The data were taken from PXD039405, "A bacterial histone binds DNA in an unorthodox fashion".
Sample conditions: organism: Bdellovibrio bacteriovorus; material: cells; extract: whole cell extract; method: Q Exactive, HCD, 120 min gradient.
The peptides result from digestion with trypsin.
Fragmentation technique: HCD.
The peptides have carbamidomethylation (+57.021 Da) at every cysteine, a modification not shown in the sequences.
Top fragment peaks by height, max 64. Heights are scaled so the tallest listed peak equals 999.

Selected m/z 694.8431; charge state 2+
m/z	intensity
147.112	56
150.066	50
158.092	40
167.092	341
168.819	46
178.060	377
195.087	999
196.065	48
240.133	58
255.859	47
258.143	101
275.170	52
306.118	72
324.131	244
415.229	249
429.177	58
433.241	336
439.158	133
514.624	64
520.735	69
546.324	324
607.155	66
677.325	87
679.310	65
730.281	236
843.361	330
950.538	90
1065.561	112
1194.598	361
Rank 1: GHEDYQIIGTQK
Certainty: 99%
PTMs: none
Formula: C60H93N17O21
Monoisotopic mass: 1387.6732 Da
Explained intensity: 79%
Bonds covered: 8 of 11
From protein: UDP-N-acetylmuramoyl-L-alanyl-D-glutamate--2,6-diaminopimelate ligase (murE, Q6MIF4)
Position in protein: 469-480
Species: Bdellovibrio bacteriovorus
Order not fixed by the main ion series: G1-H2, Y5-Q6, G9-T10
Identified fragments: 147.11 y1+ | 167.09 a2+ | 195.09 b2+ | 258.14 y2-NH3+ | 275.17 y2+ | 306.12 b3-H2O+ | 324.13 b3+ | 415.23 y4-H2O+ | 433.24 y4+ | 439.16 b4+ | 546.32 y5+ | 730.28 b6+ | 843.36 b7+ | 950.54 y8+ | 1065.56 y9+ | 1194.60 y10+